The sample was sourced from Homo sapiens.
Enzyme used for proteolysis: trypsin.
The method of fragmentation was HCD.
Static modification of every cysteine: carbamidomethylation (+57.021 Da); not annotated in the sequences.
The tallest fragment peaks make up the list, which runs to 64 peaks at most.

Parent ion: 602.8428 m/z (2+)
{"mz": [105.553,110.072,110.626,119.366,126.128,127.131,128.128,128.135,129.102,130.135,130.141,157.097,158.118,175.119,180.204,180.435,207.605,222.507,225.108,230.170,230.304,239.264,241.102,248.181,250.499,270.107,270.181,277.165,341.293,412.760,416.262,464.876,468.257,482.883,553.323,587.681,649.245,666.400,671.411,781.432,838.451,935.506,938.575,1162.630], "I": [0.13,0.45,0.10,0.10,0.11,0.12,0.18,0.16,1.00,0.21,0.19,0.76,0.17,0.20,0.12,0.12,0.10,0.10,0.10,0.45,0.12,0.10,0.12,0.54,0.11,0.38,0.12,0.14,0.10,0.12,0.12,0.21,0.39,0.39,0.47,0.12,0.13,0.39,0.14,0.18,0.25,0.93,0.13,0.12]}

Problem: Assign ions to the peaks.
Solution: 175.119: y1 +R, 416.262: y3 +QI, 553.323: y4 +H, 666.400: y5 +I, 781.432: y6 +D, 838.451: y7 +G, 935.506: y8 +P, 468.257: y8^2+, 157.097: b1 +[+43.0058]-L, 270.181: b2 +L, 129.102: a1, 270.107: PGD internal, 110.072: immonium H

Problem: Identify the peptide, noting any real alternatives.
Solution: [+43.0058]-LLPGDIHQIR
Probability correct: 99%
Also possible: none

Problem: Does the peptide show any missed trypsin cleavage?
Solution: It has none.